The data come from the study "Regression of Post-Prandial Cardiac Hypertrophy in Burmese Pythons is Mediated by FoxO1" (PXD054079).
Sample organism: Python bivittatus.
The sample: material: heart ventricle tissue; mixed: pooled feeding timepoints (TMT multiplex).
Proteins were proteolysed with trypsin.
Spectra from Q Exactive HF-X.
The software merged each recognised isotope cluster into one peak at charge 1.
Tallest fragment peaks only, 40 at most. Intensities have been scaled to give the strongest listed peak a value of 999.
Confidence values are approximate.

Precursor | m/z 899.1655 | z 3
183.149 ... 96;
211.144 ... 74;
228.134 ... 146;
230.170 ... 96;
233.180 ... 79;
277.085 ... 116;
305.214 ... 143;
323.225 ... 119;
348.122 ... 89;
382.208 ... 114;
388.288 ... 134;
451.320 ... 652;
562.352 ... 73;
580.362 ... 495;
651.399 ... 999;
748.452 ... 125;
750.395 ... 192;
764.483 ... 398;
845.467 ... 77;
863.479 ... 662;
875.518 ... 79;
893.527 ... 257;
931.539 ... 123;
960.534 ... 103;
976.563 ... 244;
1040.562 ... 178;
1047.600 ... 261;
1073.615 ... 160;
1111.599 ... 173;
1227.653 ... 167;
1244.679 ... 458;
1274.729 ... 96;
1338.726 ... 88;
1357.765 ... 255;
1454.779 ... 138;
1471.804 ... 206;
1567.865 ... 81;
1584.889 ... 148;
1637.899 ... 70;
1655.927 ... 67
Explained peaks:
y1 +K[TMTpro]: 451.320
y2 +E: 580.362
y3 +A: 651.399
y4 +I: 764.483
y5 +E: 893.527
y6 +M[Oxidation]: 1040.562
y7 +A: 1111.599
y9 +NL: 1338.726
b4: 748.452
b5 +D: 863.479
b6 +P: 960.534
b7 +L: 1073.615
b9 +GN: 1244.679
b10 +I: 1357.765
b11 +N: 1471.804
b12 +L: 1584.889
b13 +A: 1655.927
y2-18: 562.352
y5-18: 875.518
y6-64: 976.563
y7-64: 1047.600
y9-64: 1274.729
b5-18: 845.467
b9-17: 1227.653
b11-17: 1454.779
b12-17: 1567.865
internal PL-28: 183.149
internal PL: 211.144
internal NI: 228.134
internal M[Oxidation]E: 277.085
internal AM[Oxidation]E: 348.122
internal PLGN: 382.208
internal SK[TMTpro]DD: 750.395
intact tag: 305.214
Top hit: LSK[TMTpro]DDPLGNINLAM[Oxidation]EIAEK[TMTpro]
Probability: 99%
Not ruled out: n/a
PTMs: a TMTpro tag on K3, oxidation on M14 and a TMTpro tag on K19
Calculated mass: 2694.4759 Da
Mass error: -0.5 ppm
Matched intensity: 92%
Bond coverage: 14 of 18
Protein match: Alpha-actinin-2 (LOC103049266, A0A9F2WJN7)
Residues: 131-149
Order taken from the database: L1-D4, G8-N9